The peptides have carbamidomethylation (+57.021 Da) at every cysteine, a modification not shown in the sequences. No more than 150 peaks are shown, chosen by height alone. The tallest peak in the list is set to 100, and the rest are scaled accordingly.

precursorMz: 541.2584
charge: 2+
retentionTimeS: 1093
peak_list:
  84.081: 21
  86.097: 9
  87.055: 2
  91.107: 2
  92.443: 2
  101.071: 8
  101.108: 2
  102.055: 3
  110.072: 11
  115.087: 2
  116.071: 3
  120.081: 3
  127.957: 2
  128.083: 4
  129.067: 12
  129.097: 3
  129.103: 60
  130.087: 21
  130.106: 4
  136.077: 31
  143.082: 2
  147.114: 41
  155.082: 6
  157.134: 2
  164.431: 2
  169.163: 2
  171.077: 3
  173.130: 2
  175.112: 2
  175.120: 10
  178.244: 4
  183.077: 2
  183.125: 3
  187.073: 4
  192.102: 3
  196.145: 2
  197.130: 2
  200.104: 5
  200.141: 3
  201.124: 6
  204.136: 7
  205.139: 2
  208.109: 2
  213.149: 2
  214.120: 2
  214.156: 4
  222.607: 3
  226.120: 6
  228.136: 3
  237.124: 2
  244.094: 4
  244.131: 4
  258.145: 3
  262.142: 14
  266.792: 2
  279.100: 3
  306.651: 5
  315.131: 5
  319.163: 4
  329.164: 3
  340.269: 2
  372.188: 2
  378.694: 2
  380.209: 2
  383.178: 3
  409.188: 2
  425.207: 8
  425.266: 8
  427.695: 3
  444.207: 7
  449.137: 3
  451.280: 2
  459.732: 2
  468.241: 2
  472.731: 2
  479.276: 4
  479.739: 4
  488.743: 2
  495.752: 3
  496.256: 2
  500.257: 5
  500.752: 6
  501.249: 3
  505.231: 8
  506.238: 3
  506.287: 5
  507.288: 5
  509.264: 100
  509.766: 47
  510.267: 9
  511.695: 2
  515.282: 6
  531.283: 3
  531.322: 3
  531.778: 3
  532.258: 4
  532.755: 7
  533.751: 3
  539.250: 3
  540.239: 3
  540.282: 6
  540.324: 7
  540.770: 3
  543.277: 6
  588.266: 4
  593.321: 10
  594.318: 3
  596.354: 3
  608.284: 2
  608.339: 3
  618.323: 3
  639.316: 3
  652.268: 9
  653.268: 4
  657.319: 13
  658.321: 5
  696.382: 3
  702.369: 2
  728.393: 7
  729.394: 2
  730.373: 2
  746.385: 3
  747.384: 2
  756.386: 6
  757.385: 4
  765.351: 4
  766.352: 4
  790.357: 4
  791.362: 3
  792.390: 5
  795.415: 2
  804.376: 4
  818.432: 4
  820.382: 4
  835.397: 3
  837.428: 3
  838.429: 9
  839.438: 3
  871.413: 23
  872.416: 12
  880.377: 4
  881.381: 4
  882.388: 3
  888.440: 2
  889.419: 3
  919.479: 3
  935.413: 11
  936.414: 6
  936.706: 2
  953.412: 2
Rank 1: (+26.02)-RGGM(+15.99)VNYDK
Probability correct: 0.85
Calculated monoisotopic mass: 1080.5022 Da | Precursor error: +0.0 ppm | Cleavages seen: 6 of 8 | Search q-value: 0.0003 | Precursor neutral mass: 1080.502 Da
Annotated peaks:
84.081  imm. K-NH3
87.055  imm. N
101.108  imm. K
129.103  y1-H2O
130.087  y1-NH3
130.106  y1-H2O M+1
136.077  imm. Y
147.114  y1
183.125  b1
222.607  b4++
244.131  y2-H2O
262.142  y2
329.164  b6++
380.209  b4-CH4SO
425.207  y3
444.207  b4
479.276  b5-CH4SO
509.264  p-CH4SO++
509.766  p-CH4SO++ M+1
510.267  p-CH4SO++ M+2
515.282  a5
532.258  p-H2O++
532.755  p-NH3++
539.250  y4
543.277  b5
593.321  b6-CH4SO
639.316  b6-H2O
657.319  b6
658.321  b6 M+1
756.386  b7-CH4SO
757.385  b7-CH4SO M+1
792.390  a7
820.382  b7
835.397  y8-CH4SO
871.413  b8-CH4SO
872.416  b8-CH4SO M+1
881.381  y8-H2O
882.388  y8-H2O M+1
935.413  b8
936.414  b8 M+1

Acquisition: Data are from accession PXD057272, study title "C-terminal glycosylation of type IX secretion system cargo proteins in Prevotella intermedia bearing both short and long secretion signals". The origin of the sample is Prevotella intermedia ATCC 25611 = DSM 20706. Recorded for this sample: strain: ATCC 25611; medium: brain-heart infusion and tryptic soy broth with hemin, vitamin K and cysteine; time: 24 h growth. Proteins were digested with trypsin. Measurements were performed with Orbitrap Fusion Lumos as the instrument.